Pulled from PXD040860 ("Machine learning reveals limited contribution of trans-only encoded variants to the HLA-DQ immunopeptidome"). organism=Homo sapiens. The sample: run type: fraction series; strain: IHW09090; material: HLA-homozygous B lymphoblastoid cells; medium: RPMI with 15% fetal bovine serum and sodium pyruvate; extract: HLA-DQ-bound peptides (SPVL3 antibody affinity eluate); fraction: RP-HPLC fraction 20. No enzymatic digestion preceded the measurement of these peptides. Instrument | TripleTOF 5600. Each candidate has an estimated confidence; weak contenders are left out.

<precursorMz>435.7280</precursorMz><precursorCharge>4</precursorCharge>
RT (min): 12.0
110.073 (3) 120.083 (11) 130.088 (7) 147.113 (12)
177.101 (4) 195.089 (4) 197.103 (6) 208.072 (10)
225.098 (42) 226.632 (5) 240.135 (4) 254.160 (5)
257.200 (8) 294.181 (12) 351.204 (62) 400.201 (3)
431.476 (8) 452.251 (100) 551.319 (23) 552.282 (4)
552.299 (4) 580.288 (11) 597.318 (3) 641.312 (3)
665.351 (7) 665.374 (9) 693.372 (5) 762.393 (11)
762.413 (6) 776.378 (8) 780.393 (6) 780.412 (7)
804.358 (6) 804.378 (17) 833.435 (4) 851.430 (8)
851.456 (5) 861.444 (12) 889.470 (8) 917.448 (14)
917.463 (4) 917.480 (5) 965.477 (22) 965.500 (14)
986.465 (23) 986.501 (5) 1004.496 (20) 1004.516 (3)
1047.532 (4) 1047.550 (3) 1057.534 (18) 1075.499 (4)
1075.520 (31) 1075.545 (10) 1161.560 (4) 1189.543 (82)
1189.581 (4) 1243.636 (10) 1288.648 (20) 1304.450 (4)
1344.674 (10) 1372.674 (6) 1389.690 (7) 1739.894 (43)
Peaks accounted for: 147.113 y1 +K, 294.181 y2 +F, 351.204 y3 +G, 452.251 y4 +T, 226.632 y4^2+, 551.319 y5 +V, 225.098 b2 +SH, 641.312 b5 +PRY, 804.378 b6 +Y, 917.463 b7 +I, 1004.496 b8 +S, 1189.581 b10 +AN, 1288.648 b11 +V, 1389.690 b12 +T, 130.088 y1-NH3, 1372.674 b12-NH3, 197.103 a2, 889.470 a7, 1739.894 parent, 254.160 PR internal, 580.288 PRYY internal, 693.372 PRYYI internal, 110.073 Imm-H, 120.083 Imm-F
Peptide call: SHPRYYISANVTGFK (high)
Mods: none
Error: +2.2 ppm
Species: Homo sapiens
Neutral mass: 1738.883 Da